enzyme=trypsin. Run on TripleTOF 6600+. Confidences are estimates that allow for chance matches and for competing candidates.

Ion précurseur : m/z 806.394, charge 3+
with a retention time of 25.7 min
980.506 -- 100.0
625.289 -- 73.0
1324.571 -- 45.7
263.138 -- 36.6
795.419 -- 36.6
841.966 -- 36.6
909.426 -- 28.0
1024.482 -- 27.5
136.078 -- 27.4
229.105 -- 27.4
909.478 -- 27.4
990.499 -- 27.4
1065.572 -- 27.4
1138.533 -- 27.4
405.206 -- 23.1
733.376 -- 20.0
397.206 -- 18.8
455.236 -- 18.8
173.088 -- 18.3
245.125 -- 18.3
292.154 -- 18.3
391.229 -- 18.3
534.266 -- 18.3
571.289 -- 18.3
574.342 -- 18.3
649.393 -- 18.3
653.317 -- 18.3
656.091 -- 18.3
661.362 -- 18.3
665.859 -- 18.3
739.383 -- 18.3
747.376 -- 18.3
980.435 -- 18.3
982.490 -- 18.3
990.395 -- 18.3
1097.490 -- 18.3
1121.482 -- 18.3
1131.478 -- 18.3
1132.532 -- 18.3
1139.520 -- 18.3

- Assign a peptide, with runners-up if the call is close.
  VYKEFIEALDANDNGINNYSK (0.99)

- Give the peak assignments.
  136.078 → immonium Y
245.125 → b2-H2O
263.138 → b2
391.229 → b3
397.206 → y3
455.236 → b7(2+)
625.289 → y5
909.426 → y8
909.478 → b7
980.506 → b8
1024.482 → y9
1121.482 → y10-NH3
1138.533 → y10
1324.571 → y12

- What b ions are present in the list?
  b2, b3, b7 and b8.

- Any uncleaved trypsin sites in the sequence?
  Yes; the enzyme missed 1, after K3.